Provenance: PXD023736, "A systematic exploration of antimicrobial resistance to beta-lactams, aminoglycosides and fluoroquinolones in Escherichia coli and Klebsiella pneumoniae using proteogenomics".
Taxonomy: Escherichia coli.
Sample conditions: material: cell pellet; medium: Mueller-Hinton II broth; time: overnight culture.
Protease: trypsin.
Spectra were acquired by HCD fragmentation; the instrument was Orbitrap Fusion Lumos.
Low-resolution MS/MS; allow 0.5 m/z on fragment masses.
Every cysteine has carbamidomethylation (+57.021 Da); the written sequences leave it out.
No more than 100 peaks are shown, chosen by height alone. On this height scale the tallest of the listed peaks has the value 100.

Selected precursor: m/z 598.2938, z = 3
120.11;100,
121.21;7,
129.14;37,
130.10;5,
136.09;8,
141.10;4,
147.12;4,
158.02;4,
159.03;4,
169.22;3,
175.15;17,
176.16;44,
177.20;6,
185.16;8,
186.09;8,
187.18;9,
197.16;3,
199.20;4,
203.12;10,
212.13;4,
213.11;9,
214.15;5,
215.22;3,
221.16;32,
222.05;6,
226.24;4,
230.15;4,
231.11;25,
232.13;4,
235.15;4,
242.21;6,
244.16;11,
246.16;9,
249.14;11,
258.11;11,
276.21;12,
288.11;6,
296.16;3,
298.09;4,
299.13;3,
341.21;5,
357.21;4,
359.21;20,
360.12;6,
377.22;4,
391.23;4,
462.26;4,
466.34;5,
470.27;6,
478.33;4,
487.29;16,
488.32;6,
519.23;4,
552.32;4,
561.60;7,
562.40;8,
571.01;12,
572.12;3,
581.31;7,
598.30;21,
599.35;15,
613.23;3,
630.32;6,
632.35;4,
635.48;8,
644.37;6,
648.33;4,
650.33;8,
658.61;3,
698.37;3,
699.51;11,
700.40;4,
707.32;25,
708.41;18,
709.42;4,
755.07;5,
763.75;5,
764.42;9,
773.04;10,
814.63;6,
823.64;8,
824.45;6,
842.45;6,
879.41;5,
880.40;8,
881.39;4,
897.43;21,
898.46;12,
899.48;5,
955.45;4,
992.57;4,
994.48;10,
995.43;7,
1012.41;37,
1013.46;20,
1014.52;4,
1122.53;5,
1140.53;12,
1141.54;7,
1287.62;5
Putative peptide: FTEGAFKDW(+3.99)GYQLAR, probability 90%
Molecular formula: C83H117N21O24
Theoretical neutral mass: 1791.8580 Da
Mass error: +0.9 ppm
Explained intensity: 49%
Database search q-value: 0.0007
Protein: Isocitrate dehydrogenase [NADP] (icd, P08200)
Organism: Escherichia coli
Fragment matches: imm. F 120.11 | y(8) 1012.41 | a(2) 221.16 | y(6) 707.32 | b(2)-H2O 231.11 | y(7) 897.43 | y(3) 359.21 | y(8) M+1 1013.46 | y(1) 175.15 | y(4) 487.29 | y(7) M+1 898.46 | y(9) 1140.53 | y(9)++ 571.01 | y(4)++ 244.16 | b(2) 249.14 | y(12)-H2O++ 699.51 | y(13)++ 773.04 | y(8)-H2O 994.48 | y(2) 246.16 | y(5) 650.33 | imm. Y 136.09 | y(9) M+1 1141.54 | y(4) M+1 488.32 | y(4)-NH3 470.27 | y(10)++ 644.37 | y(10) 1287.62 | y(3)-H2O 341.21 | b(7)++ 391.23 | y(5)-H2O 632.35 | y(1)-NH3 158.02